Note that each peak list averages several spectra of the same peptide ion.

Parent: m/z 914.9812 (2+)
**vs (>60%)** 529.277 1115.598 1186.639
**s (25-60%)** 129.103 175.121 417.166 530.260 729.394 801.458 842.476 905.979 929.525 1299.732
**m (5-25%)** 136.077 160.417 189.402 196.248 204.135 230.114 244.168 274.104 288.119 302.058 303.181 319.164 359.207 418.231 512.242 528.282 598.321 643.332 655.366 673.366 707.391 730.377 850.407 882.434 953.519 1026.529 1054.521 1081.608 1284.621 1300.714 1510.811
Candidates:
  TGEELLAWQKEQGAIR | very high
PTMs: none
Matched intensity: 48%
Organism: Escherichia coli
Order not fixed by the main ion series: T1-E3, E11-I15
Annotation:
m/z 175.121: y1
m/z 673.366: y6
m/z 801.458: y7
m/z 929.525: y8
m/z 1115.598: y9
m/z 1186.639: y10
m/z 1299.732: y11
m/z 288.119: b3
m/z 417.166: b4
m/z 530.260: b5
m/z 643.332: b6
m/z 655.366: y6-H2O
m/z 512.242: b5-H2O
m/z 882.434: b8-H2O
m/z 905.979: precursor-H2O²⁺
m/z 1300.714: y11 M+1

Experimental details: The sample was sourced from Escherichia coli. The spectra were recorded with HCD fragmentation.